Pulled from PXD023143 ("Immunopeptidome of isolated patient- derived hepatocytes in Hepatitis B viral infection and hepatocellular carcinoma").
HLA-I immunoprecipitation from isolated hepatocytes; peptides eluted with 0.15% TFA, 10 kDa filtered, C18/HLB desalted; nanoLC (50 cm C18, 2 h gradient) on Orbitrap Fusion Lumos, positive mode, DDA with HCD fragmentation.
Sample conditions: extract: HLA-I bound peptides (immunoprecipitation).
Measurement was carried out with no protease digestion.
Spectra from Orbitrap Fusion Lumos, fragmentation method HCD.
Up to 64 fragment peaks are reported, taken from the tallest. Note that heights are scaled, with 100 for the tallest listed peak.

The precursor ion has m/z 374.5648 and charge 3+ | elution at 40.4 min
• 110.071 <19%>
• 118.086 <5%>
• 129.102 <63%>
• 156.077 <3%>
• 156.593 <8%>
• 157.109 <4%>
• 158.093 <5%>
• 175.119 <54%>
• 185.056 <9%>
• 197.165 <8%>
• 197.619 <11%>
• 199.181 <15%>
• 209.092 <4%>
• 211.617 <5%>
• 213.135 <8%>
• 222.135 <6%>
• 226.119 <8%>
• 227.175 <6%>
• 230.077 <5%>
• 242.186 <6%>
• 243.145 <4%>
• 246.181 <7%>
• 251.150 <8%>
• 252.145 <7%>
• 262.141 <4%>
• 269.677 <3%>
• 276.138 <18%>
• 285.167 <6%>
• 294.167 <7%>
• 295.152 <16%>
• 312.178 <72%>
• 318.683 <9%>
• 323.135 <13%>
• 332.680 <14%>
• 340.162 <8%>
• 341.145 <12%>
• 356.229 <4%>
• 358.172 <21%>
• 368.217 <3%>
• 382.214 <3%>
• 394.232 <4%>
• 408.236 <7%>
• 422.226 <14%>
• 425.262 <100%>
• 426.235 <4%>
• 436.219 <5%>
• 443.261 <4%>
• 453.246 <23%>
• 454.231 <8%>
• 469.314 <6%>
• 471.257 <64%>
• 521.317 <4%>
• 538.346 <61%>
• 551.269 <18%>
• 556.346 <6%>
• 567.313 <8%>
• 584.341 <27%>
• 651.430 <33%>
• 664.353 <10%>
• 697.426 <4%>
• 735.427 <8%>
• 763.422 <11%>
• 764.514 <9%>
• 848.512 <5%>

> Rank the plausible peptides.
DNKIIIIHR, 99%

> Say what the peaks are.
110.071 [imm(H)] | 156.593 [y2^2] | 157.109 [y1-H2O] | 158.093 [y1-NH3] | 175.119 [y1] | 199.181 [int(II-CO)] | 213.135 [y3^2] | 227.175 [int(II)] | 230.077 [b2] | 242.186 [int(KI)] | 243.145 [int(NK)] | 251.150 [int(IH)] | 269.677 [y4^2] | 294.167 [y2-H2O] | 295.152 [y2-NH3] | 312.178 [y2] | 340.162 [b3-H2O] | 341.145 [b3-NH3] | 356.229 [int(NKI)] | 358.172 [b3] | 408.236 [y3-NH3] | 425.262 [y3] | 443.261 [a4] | 453.246 [b4-H2O] | 454.231 [b4-NH3] | 469.314 [int(NKII)] | 471.257 [b4] | 521.317 [y4-NH3] | 538.346 [y4] | 556.346 [a5] | 567.313 [b5-NH3] | 584.341 [b5] | 651.430 [y5] | 697.426 [b6] | 764.514 [y6]

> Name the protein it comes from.
WD repeat-containing protein 75 (WDR75, Q8IWA0), residues 311 to 319.

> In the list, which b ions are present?
b2, b3, b4, b5 and b6.

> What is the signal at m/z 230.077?
The annotation at m/z 230.077 is b2, which stands for the first 2 residues (DN), charge 1+.